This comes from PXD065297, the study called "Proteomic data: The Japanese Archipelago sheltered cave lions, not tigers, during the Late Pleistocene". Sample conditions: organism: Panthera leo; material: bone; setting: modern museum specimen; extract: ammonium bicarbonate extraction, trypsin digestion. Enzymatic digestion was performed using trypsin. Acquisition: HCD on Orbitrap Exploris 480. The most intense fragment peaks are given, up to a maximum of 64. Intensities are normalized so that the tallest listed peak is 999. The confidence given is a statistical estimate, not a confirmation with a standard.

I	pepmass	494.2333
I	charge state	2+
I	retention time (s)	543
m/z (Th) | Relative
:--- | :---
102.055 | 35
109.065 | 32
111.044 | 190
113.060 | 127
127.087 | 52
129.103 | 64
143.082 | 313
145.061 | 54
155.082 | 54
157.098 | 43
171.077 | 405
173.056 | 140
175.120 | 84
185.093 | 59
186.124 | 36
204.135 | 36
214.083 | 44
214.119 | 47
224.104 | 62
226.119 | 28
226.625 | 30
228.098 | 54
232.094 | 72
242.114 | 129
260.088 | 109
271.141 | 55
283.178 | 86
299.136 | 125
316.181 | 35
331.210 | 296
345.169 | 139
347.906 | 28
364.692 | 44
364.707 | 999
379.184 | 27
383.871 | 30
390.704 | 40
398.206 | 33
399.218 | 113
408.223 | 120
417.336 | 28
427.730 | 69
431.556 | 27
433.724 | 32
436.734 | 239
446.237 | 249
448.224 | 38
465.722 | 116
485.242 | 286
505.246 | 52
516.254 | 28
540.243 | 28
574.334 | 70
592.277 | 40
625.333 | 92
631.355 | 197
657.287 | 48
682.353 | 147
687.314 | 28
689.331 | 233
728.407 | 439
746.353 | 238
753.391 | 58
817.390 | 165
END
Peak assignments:
204.135 y2
448.224 y4
505.246 y5
592.277 y6
689.331 y7
345.169 y7²⁺
746.353 y8
817.390 y9
465.722 y10²⁺
171.077 b2
242.114 b3
299.136 b4
540.243 b7
129.103 y1-H2O
186.124 y2-H2O
625.333 y7-CH4SO
682.353 y8-CH4SO
753.391 y9-CH4SO
433.724 y10-CH4SO²⁺
224.104 b3-H2O
143.082 a2
214.119 a3
271.141 a4
226.119 internal AGP
Matches: {"GP(ox)AGPSGPM(ox)GK": 0.70, "GP(ox)AGPSGP(ox)MGK": 0.20}
Localization is not certain.
Precursor neutral mass: 986.452 Da